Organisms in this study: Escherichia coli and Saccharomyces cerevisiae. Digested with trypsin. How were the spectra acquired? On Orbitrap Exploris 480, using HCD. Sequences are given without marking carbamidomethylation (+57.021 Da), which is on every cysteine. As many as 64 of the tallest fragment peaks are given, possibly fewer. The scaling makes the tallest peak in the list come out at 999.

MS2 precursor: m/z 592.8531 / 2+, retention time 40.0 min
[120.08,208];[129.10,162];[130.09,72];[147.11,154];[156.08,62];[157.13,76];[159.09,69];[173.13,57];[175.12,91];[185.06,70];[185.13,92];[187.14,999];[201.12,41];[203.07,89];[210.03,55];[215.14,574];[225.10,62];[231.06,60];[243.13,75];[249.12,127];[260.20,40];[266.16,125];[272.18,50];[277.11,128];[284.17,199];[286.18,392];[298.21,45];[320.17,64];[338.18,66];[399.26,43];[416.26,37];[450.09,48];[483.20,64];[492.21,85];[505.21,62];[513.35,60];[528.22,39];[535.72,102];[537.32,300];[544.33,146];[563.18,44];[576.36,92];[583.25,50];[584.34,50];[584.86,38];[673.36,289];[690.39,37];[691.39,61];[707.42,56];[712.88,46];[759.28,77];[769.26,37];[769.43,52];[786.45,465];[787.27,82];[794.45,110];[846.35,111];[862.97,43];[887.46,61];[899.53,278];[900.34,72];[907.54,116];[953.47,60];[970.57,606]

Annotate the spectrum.
175.12: y1
416.26: y3
673.36: y5
786.45: y6
899.53: y7
970.57: y8
215.14: b2
286.18: b3
399.26: b4
187.14: a2
584.34: precursor-NH3++
157.13: int LA-CO
185.13: int LA
243.13: int LE
298.21: int LAL

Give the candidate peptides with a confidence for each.
TLALLEQQLR
How sure: 0.99

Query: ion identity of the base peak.
m/z 187.14 is assigned as a2, that is, the first 2 residues (TL), charge 1+, minus CO.

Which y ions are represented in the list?
y1, y3, y5, y6, y7 and y8.

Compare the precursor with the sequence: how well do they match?
The expected m/z is 592.8535, making the error -0.7 ppm.